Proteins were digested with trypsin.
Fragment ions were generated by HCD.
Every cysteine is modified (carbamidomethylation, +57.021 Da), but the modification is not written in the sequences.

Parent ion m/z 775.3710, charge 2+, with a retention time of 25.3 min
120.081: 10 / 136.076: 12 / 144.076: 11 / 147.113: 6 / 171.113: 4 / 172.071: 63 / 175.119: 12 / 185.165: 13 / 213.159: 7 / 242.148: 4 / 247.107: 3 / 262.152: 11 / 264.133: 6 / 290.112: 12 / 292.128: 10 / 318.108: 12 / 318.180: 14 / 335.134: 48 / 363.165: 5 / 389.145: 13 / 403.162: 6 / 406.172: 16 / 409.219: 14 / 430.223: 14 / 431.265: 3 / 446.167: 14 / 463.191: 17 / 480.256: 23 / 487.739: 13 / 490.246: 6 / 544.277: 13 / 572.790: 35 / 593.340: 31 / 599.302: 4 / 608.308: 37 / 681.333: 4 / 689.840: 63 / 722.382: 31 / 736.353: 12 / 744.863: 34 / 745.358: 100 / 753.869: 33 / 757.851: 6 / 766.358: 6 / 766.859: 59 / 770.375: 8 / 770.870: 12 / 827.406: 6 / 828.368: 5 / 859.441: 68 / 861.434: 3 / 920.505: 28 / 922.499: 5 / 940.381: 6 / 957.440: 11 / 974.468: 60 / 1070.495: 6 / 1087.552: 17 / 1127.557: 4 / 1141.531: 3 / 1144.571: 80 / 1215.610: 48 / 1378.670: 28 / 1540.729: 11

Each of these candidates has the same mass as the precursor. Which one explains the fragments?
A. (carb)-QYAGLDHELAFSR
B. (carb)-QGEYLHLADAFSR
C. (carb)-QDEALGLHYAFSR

A = (carb)-QYAGLDHELAFSR. Number of matched b and y ions: 25 for A, 9 for B and 10 for C.

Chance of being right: 99%
Annotation:
| m/z | ion |
|---|---|
| 120.08 | F immonium |
| 136.08 | Y immonium |
| 144.08 | a1 |
| 171.11 | internal-GL |
| 172.07 | b1 |
| 175.12 | y1 |
| 242.15 | internal-AGL |
| 262.15 | y2 |
| 292.13 | internal-YAG |
| 318.11 | b2-NH3 |
| 335.13 | b2 |
| 389.15 | b3-NH3 |
| 406.17 | b3 |
| 409.22 | y3 |
| 430.22 | y7 2+ |
| 446.17 | b4-NH3 |
| 463.19 | b4 |
| 480.26 | y4 |
| 487.74 | y8 2+ |
| 544.28 | y9 2+ |
| 572.79 | y10 2+ |
| 593.34 | y5 |
| 599.30 | y11-H2O 2+ |
| 608.31 | y11 2+ |
| 681.33 | y12-NH3 2+ |
| 689.84 | y12 2+ |
| 722.38 | y6 |
| 766.86 | precursor-NH3 2+ |
| 828.37 | b7 |
| 859.44 | y7 |
| 940.38 | b8-NH3 |
| 957.44 | y8-NH3 |
| 974.47 | y8 |
| 1070.50 | b9 |
| 1087.55 | y9 |
| 1141.53 | b10 |
| 1144.57 | y10 |
| 1215.61 | y11 |
| 1378.67 | y12 |